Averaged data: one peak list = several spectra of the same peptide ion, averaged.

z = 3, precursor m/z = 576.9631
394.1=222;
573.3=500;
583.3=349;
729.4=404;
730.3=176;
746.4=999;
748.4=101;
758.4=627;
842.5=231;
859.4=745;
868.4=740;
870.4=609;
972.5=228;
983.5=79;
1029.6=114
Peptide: DRGEDALIIYDDL(+6.02)SK, high
Modifications: a heavy SILAC label on L13; Calculated mass: 1727.8673 Da; Matched intensity: 69%; Cleavages seen: 7 of 14; Species: Escherichia coli
What each peak is:
583.3	y5
746.4	y6
859.4	y7
972.5	y8
729.4	y13^2
573.3	b5
870.4	b8
983.5	b9
748.4	b13^2
842.5	y7-NH3 or a8

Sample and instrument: The sample was taken from Escherichia coli. Fragmentation type: HCD. Fragment m/z values are accurate only to about 0.5.